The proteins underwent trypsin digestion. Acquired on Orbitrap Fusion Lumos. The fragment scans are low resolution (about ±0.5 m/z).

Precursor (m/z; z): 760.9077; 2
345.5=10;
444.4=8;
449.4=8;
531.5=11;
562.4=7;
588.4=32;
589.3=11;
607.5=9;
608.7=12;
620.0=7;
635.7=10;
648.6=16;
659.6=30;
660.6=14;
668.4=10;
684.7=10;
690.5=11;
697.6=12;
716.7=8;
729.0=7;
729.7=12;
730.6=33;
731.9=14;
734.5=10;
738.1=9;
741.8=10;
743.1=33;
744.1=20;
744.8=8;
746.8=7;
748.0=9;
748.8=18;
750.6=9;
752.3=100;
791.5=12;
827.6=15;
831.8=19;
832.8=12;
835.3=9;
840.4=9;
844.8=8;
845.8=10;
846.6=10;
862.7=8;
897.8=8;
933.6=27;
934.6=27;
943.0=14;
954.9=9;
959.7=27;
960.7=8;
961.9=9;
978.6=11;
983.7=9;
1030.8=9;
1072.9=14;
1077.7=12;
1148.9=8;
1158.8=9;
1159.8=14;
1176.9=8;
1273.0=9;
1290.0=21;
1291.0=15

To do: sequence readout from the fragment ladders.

The precursor's neutral mass is 1519.801 Da, given m/z 760.9077 and charge 2+.

With water plus a proton (19.018) as the starting point, the y ladder from the C-terminus reads:
y ion 345.5: +326.5 = a mass that would fit Y + Y
y ion 444.4: +98.9 = V
y ion 531.5: +87.1 = S
y ion 588.4: +56.9 = G
y ion 659.6: +71.2 = A
y ion 730.6: +71.0 = A
y ion 831.8: +101.2 = T
y ion 959.7: +127.9 = K/Q
y ion 1072.9: +113.2 = L/I
Mass difference, last y ion to MH+: 447.9 = a gap, left open

The b series goes from the N-terminus, and its starting value is a proton (1.007):
b ion 449.4: +448.4 = a gap, left open
b ion 562.4: +113.0 = L/I
b ion 690.5: +128.1 = K/Q
b ion 791.5: +101.0 = T
b ion 862.7: +71.2 = A
b ion 933.6: +70.9 = A
b ion 1077.7: +144.1 = perhaps G + S (order unknown)
b ion 1176.9: +99.2 = V
b ion 1290.0: +113.1 = L/I
What is left from the last b ion to MH+ less water: 212.8 = perhaps G + R, or N + V (order unknown)

So far the sequence reads [448.4]L(K/Q)TAAGSVL[212.8], with masses in place of the unread parts. L is written for L/I.

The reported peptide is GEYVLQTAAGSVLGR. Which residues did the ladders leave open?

Gap 448.4 -> GEYV (448.196)
Gap 212.8 -> GR (213.123)
The peptide's calculated mass is 1519.799 Da.

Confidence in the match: high, 99%
Annotation:
m/z 345.5: y3 +LGR
m/z 444.4: y4 +V
m/z 531.5: y5 +S
m/z 588.4: y6 +G
m/z 659.6: y7 +A
m/z 730.6: y8 +A
m/z 831.8: y9 +T
m/z 959.7: y10 +Q
m/z 1072.9: y11 +L
m/z 449.4: b4
m/z 562.4: b5 +L
m/z 690.5: b6 +Q
m/z 791.5: b7 +T
m/z 862.7: b8 +A
m/z 933.6: b9 +A
m/z 1077.7: b11 +GS
m/z 1176.9: b12 +V
m/z 1290.0: b13 +L
m/z 1158.8: b12-H2O
m/z 1159.8: b12-NH3
m/z 1148.9: a12
m/z 752.3: prec-H2O 2+
m/z 589.3: y6 isotope
m/z 660.6: y7 isotope
m/z 832.8: y9 isotope
m/z 960.7: y10 isotope
m/z 1291.0: b13 isotope